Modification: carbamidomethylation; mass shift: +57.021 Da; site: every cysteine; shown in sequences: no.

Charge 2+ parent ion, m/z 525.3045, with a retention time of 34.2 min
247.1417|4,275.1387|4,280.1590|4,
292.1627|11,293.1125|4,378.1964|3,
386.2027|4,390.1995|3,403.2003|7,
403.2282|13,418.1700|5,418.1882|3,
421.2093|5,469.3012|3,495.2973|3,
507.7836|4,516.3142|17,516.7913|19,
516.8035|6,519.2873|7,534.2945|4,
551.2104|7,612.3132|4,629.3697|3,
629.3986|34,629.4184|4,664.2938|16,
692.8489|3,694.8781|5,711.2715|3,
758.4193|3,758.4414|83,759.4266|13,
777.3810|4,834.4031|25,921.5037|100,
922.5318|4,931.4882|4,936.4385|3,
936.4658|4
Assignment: KYELILDR
Conf.: firm, 99%
Mods: none
Monoisotopic mass: 1048.5917 Da
Precursor error: +2.6 ppm
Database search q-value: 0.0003
Protein's organism: Candidatus Lokiarchaeum
What each peak is: [(275.1387, "b2-NH3"), (292.1627, "b2"), (293.1125, "int. YE"), (386.2027, "y3-NH3"), (403.2003, "b3-H2O"), (403.2282, "y3"), (421.2093, "b3"), (469.3012, "int. ELIL"), (516.3142, "y4"), (516.7913, "precursor-NH3 2+"), (534.2945, "b4"), (629.3697, "b5-H2O"), (629.3986, "y5"), (758.4414, "y6"), (921.5037, "y7")]

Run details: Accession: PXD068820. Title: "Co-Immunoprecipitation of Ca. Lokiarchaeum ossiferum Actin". The sample material stems from Candidatus Lokiarchaeum ossiferum. Sample conditions: material: formaldehyde-crosslinked cell lysate; treatment: anti-Lokiactin antibody pull-down; extract: immunoprecipitation, on-bead digest. Protease used: trypsin. Tandem mass spectra were obtained on timsTOF HT.